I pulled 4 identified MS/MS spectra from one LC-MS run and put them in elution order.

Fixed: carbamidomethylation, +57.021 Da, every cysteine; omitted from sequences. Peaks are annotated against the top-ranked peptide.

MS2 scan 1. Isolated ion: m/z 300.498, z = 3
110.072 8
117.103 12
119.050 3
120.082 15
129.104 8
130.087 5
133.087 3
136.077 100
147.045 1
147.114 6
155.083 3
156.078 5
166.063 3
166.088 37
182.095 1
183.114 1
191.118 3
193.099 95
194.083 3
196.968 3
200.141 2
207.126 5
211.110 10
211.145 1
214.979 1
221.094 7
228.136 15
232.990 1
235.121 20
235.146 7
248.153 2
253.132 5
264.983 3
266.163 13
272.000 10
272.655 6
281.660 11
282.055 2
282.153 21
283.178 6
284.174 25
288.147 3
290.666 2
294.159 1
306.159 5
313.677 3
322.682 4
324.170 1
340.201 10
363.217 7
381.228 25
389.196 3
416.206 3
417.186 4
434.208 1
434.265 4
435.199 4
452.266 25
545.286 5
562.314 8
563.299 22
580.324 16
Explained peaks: 136.08: immonium Y | 193.10: a(2) | 452.27: y(4) | 381.23: y(3) | 284.17: y(2) | 563.30: y(5)-NH3 | 282.15: y(5)-NH3(2+) | 235.12: int(PH) | 580.32: y(5) | 228.14: int(VQ) | 266.16: y(2)-H2O | 340.20: y(6)(2+) | 129.10: y(1)-H2O | 110.07: immonium H | 221.09: b(2) | 363.22: y(3)-H2O | 147.11: y(1) | 306.16: int(APH) | 130.09: y(1)-NH3 | 207.13: int(PH-CO) | 191.12: y(3)(2+) | 290.67: y(5)(2+) | 200.14: int(VQ-CO)
Putative peptide: GYVQAPHK [99%]
Formula: C41H62N12O11; Taxon: Homo sapiens; Observed mass: 898.472 Da; Order not shown by the fragments: G1-Y2

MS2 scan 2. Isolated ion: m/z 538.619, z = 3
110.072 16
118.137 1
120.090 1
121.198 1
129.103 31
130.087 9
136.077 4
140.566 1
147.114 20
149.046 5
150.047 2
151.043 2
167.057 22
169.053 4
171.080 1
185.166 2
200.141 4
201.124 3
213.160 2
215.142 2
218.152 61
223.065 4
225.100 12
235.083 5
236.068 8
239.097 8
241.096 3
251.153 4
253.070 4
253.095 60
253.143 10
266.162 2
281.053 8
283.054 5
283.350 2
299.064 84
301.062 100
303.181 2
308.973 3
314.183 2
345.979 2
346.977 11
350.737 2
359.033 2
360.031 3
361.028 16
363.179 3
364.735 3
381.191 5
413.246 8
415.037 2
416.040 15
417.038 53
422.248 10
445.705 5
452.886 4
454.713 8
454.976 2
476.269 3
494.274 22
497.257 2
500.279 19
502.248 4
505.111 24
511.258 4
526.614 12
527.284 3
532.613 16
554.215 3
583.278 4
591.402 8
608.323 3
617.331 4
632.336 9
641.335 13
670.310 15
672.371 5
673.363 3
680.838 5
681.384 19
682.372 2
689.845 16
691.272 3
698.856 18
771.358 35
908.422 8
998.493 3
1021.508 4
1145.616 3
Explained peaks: 218.15: y(2) | 253.10: b(2) | 771.36: y(7) | 129.10: y(1)-H2O | 494.27: b(4) | 147.11: y(1) | 681.38: y(12)(2+) | 500.28: y(13)(3+) | 698.86: b(12)(2+) | 110.07: immonium H | 689.85: b(12)-H2O(2+) | 532.61: prec-H2O(3+) | 670.31: y(6) | 641.34: b(11)(2+) | 225.10: a(2) | 422.25: b(7)(2+) | 130.09: y(1)-NH3 | 632.34: b(11)-H2O(2+) | 908.42: y(8) | 413.25: b(7)-H2O(2+) | 454.71: y(8)(2+) | 381.19: b(3) | 235.08: b(2)-H2O | 672.37: y(12)-H2O(2+) | 445.71: y(8)-H2O(2+) | 502.25: y(9)-H2O(2+) | 251.15: int(LH) | 583.28: y(5) | 511.26: y(9)(2+) | 617.33: y(11)(2+) | 200.14: y(2)-H2O | 136.08: immonium Y | 1021.51: y(9) | 608.32: y(11)-H2O(2+) | 201.12: y(2)-NH3 | 363.18: b(3)-H2O | 476.27: b(4)-H2O | 185.17: int(LV-CO) | 213.16: int(LV) | 266.16: int(HK)
Putative peptide: DHKLVLHTSSYDAK [99%]
Formula: C71H112N20O23; Taxon: Homo sapiens; Observed mass: 1612.835 Da; Order not shown by the fragments: S10-Y11

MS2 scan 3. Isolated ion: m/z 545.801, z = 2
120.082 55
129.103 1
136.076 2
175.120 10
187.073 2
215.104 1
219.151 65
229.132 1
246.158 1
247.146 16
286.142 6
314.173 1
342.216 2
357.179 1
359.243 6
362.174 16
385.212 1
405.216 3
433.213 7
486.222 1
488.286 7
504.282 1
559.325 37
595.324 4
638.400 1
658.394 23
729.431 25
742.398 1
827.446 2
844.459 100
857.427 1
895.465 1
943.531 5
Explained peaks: 844.46: y(8) | 219.15: a(2) | 120.08: immonium F | 559.33: y(5) | 729.43: y(7) | 658.39: y(6) | 247.15: b(2) | 362.17: b(3) | 175.12: y(1) | 488.29: y(4) | 433.21: b(4) | 359.24: y(3) | 286.14: int(VDA) | 943.53: y(9) | 405.22: a(4) | 342.22: y(3)-NH3 | 187.07: int(DA) | 246.16: y(2) | 215.10: int(VD) | 357.18: int(DAVA) | 314.17: int(AEL) | 385.21: int(VDAV)
Putative peptide: FVDAVAELAR [99%]
Formula: C49H79N13O15; Taxon: Homo sapiens; Observed mass: 1089.587 Da; Order not shown by the fragments: none

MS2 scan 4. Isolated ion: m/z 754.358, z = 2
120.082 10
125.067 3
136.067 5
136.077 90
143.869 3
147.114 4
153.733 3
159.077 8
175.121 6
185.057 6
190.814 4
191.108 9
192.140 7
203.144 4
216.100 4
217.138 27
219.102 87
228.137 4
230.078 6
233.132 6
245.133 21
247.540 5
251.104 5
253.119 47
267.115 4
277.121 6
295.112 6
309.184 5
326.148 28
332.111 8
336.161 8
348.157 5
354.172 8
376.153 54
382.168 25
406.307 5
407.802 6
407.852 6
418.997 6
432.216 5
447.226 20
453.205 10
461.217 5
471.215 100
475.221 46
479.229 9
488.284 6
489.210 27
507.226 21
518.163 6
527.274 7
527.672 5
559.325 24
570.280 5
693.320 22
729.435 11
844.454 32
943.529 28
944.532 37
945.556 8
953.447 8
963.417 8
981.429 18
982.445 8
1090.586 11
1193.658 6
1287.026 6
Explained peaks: 844.45: y(8) | 943.53: y(9) | 559.33: y(5) | 1090.59: y(10) | 729.44: y(7) | 120.08: immonium F | 488.28: y(4) | 175.12: y(1)
Putative peptide: [Acetyl]-NTCFVDAVAELAR [90%]
Formula: C64H102N18O22S; Taxon: Homo sapiens; Observed mass: 1506.701 Da; Order not shown by the fragments: N1-C3, A7-V8, E10-A12

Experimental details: In terms of species, the sample is from Homo sapiens. Fragmentation | HCD.